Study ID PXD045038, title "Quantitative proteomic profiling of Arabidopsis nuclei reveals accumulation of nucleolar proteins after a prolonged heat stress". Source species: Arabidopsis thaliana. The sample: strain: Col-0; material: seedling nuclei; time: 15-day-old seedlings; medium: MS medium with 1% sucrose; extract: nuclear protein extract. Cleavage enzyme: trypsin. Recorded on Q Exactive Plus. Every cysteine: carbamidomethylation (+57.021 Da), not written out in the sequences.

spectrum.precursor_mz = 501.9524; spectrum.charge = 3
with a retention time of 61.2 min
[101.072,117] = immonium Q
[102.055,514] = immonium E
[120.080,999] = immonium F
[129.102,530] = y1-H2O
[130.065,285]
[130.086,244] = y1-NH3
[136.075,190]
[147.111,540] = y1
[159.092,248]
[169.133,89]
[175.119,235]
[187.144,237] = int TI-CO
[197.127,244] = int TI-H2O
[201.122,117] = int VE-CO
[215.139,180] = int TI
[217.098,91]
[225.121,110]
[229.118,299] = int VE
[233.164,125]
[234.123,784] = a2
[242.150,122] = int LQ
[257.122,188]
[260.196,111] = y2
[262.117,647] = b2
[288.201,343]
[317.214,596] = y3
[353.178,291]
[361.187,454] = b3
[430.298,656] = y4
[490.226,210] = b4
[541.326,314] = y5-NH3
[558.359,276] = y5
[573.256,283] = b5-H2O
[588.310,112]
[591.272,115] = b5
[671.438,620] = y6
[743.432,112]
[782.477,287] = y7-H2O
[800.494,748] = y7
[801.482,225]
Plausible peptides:
1. NFVETIELQIGLK - secure, 99%
Mods: none | Precursor mass error: +0.6 ppm | Backbone bonds with an ion: 11 of 12 | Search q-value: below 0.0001 | Protein: Large ribosomal subunit protein uL1z (RPL10AA, Q8VZB9) | Organism: Arabidopsis thaliana | Observed mass: 1502.835 Da | Order not shown by the fragments: N1-F2